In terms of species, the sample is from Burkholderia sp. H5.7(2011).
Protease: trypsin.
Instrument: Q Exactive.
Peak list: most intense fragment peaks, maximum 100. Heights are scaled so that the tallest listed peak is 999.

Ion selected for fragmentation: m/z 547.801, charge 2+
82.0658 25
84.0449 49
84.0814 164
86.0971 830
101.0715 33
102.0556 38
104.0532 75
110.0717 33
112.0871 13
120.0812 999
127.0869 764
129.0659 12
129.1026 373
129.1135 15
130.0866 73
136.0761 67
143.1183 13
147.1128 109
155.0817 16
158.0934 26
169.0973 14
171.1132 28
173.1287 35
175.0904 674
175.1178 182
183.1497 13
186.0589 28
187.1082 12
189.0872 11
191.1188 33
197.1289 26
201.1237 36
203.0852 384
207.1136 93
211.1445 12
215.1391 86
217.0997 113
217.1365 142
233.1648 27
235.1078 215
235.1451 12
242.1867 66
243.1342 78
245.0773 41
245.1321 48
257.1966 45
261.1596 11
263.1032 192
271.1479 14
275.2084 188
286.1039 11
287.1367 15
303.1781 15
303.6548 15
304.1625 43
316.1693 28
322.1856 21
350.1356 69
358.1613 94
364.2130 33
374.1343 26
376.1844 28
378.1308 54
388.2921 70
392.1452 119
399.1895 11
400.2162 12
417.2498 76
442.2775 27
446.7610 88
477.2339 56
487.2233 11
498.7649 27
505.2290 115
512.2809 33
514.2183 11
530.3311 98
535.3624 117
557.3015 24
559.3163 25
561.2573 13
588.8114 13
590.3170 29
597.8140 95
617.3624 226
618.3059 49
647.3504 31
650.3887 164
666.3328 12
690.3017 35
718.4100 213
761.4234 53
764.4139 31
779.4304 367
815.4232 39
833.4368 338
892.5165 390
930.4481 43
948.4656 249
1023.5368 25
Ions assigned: 147.1128: y1 +K, 275.2084: y2 +K, 388.2921: y3 +L, 535.3624: y4 +F, 650.3887: y5 +D, 779.4304: y6 +E, 892.5165: y7 +I, 446.7610: y7++, 512.2809: y8++ +M, 203.0852: b2 +AM, 316.1693: b3 +I, 129.1026: y1-H2O, 130.0866: y1-NH3, 257.1966: y2-H2O, 761.4234: y6-H2O, 175.0904: a2, 215.1391: int(IE-CO), 217.1365: int(MI-CO), 233.1648: int(FL-CO), 235.1078: int(DF-CO), 242.1867: int(LK), 243.1342: int(IE), 245.0773: int(ED), 245.1321: int(MI), 261.1596: int(FL), 263.1032: int(DF), 358.1613: int(IED), 374.1343: int(EDF-H2O), 376.1844: int(DFL), 392.1452: int(EDF), 505.2290: int(IEDF), 84.0449: imm. E-H2O, 84.0814: imm. K-NH3, 86.0971: imm. L/I, 102.0556: imm. E, 104.0532: imm. M, 120.0812: imm. F
Sequence: AMIEDFLKK [0.99]
Chemical formula: C50H83N11O14S
Monoisotopic mass: 1093.5842 Da
Matched intensity: 64%
Residues the ladder does not order: none